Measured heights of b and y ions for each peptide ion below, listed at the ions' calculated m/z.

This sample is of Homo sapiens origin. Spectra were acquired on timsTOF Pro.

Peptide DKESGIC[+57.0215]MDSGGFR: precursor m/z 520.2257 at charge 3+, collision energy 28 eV
322.187, 43 (y2)
373.172, 79 (b3)
436.230, 63 (y4)
460.204, 63 (b4)
517.225, 23 (b5)
523.262, 77 (y5)
630.309, 42 (b6)
638.289, 100 (y6)
769.330, 49 (y7)
790.340, 37 (b7)
929.360, 47 (y8)

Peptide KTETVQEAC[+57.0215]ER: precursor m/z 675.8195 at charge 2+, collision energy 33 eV
535.229, 47 (y4)
559.309, 64 (b5)
664.272, 100 (y5)
792.331, 36 (y6)
992.447, 75 (y8)
1121.489, 79 (y9)
1222.537, 43 (y10)

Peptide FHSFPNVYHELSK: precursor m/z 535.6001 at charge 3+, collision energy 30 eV
285.135, 60 (b2)
476.271, 52 (y4)
519.235, 52 (b4)
543.783, 75 (y9²⁺)
613.330, 48 (y5)
730.331, 61 (b6)
776.394, 100 (y6)
829.399, 43 (b7)
875.462, 59 (y7)
989.505, 15 (y8)
1086.558, 31 (y9)